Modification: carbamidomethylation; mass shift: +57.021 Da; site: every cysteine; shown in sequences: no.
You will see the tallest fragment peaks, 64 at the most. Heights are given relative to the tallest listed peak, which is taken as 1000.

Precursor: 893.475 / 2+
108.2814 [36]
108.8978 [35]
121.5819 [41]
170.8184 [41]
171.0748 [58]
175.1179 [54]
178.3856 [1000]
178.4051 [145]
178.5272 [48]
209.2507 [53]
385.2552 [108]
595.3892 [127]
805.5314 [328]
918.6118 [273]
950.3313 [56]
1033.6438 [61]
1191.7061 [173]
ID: STADGYSADLPLPLPIR, probability 90%
Modifications: none | Elemental formula: C80H128N20O26 | Calculated mass: 1784.9309 Da | Backbone bonds with an ion: 7 of 16 | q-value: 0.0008 | Protein: Desmocollin-3 (DSC3, Q14574) | Protein positions: 216-232 | Neutral mass: 1784.935 Da | Residues whose order the peaks leave open: S1-Y6, S7-A8, P11-L12, P13-L14, P15-I16
Peak annotations: y1 +R = 175.1179, y3 +PI = 385.2552, y5 +PL = 595.3892, y7 +PL = 805.5314, y8 +L = 918.6118, y9 +D = 1033.6438, y11 +SA = 1191.7061, b2-H2O = 171.0748

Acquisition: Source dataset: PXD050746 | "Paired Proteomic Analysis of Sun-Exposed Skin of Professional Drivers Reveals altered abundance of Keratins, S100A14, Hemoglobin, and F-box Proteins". The origin of the sample is Homo sapiens. Conditions of this sample: material: facial skin (microdermabrasion sample). The peptides come from proteins digested with trypsin. Fragment spectra were generated by HCD and measured on Orbitrap Fusion Lumos.